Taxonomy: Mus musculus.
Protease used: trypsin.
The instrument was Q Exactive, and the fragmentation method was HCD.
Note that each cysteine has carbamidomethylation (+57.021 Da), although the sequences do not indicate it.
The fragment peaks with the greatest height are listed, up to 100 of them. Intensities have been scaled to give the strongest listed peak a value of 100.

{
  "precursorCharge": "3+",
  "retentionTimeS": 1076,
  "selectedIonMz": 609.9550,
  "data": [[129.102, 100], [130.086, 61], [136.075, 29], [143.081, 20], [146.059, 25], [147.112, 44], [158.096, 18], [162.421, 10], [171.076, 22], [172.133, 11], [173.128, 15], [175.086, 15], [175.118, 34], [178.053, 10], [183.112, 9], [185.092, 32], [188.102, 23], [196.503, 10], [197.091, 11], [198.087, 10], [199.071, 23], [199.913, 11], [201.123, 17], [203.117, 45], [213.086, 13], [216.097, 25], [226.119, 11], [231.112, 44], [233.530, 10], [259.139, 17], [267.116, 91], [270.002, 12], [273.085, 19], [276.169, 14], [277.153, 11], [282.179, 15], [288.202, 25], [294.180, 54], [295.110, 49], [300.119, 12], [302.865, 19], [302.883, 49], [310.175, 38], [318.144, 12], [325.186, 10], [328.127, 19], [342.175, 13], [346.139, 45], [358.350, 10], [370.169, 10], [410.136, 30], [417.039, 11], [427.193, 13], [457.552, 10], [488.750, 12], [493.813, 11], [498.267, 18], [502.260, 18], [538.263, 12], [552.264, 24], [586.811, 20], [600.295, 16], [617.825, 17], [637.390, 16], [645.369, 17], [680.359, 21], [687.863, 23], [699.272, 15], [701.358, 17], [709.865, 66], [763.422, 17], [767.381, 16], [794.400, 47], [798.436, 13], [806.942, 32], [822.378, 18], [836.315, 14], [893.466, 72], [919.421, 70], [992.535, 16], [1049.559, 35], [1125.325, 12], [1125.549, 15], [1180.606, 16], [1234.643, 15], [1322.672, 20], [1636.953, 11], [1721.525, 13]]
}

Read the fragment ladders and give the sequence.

The precursor's neutral mass is 1826.843 Da, given m/z 609.9550 and charge 3+.

y ladder, starting at 19.018 for water plus a proton, read from the C-terminus:
y1 147.112: +128.094 = K
y2 294.180: +147.068 = F
y4 552.264: +258.084 = maybe E + E
y5 680.359: +128.095 = K
y6 794.400: +114.041 = N
y7 893.466: +99.066 = V
y8 992.535: +99.069 = V
y9 1049.559: +57.024 = G
y11 1234.643: +185.084 = possibly A + N, or G + Q (order not shown)
From the final y ion to the whole peptide (MH+): 593.21 = unidentified residues

b ions: N-terminus first, starting mass one proton (1.007):
b2 295.110: +294.103 = possibly F + M(+15.99), or M + Y (order not shown)
b3 410.136: +115.026 = D
b ion 836.315: +426.179 = unidentified residues

Between the cleavages of b 410.136 and y 1234.643, by the precursor mass: 184.08 = possibly P + S (order not shown)

These steps get as far as <gap 294.103>D<gap 184.08><gap 185.084>GVVNK<gap 258.084>FK, leaving the gaps open.

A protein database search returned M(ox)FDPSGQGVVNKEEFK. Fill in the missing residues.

294.103 Da is M(ox)F, whose residues add up to 294.104.
184.08 Da is PS, whose residues add up to 184.085.
185.084 Da is GQ, whose residues add up to 185.080.
258.084 Da is EE, whose residues add up to 258.085.
Whole peptide: calculated 1826.851 Da, measured 1826.843.

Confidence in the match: 99%
Fragment matches: y1-H2O (129.102) | a2 (267.116) | y7 (893.466) | y13(2+) (709.865) | y1-NH3 (130.086) | y2 (294.180) | b2 (295.110) | y6 (794.400) | b3-CH4SO (346.139) | b2-CH4SO (231.112) | y1 (147.112) | y9 (1049.559) | b3 (410.136) | y4 (552.264) | y5 (680.359) | y13-NH3(2+) (701.358) | y11(2+) (617.825) | y14(2+) (767.381) | y8 (992.535) | y11 (1234.643) | y2-H2O (276.169) | b8 (836.315) | internal-GQGV (342.175) | internal-PSGQG (427.193) | internal-DPS (300.119) | y2-NH3 (277.153) | internal-PSGQ (370.169)